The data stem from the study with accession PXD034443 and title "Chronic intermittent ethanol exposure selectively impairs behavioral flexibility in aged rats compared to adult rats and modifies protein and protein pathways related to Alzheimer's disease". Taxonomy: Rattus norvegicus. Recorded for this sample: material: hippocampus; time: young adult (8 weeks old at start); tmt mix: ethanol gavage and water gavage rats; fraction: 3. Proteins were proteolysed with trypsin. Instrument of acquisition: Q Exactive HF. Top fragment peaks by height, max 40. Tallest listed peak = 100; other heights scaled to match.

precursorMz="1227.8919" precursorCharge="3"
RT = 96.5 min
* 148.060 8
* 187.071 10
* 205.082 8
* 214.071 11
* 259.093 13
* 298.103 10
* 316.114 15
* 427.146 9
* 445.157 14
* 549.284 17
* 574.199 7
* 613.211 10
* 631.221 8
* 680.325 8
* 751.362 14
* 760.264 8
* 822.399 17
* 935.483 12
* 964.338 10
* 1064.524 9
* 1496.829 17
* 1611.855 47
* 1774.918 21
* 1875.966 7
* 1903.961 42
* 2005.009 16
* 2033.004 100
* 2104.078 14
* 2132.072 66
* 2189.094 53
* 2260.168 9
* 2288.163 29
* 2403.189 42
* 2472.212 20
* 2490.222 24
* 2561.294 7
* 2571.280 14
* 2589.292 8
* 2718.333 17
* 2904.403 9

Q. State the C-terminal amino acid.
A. The residue is glutamate (E).

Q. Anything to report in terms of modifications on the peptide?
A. The answer is yes: a TMTpro tag on the N-terminus and a TMTpro tag on K8.

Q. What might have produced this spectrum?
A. (tmtpro)-EDMAALEK(tmtpro)DYEEVGVDSVEGEGEEEGEE
P(correct): 99%

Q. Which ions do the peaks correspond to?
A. 2033.004: b12, 2132.072: b13, 2189.094: b14, 1611.855: b9, 1903.961: b11, 2403.189: b16, 2288.163: b15, 2490.222: b17, 1774.918: b10, 2472.212: b17-H2O, 2718.333: b19, 822.399: b5, 1496.829: b8, 549.284: b2, 2005.009: a12, 316.114: y3-H2O, 751.362: b4, 445.157: y4-H2O, 2571.280: b18-H2O, 2104.078: a13, 259.093: y2-H2O, 935.483: b6, 187.071: int EG, 964.338: y9, 2260.168: a15, 1064.524: b7, 2904.403: b21, 148.060: y1, 2589.292: b18, 680.325: b3, 760.264: y7-H2O, 1875.966: a11, 2561.294: a18, 574.199: y5-H2O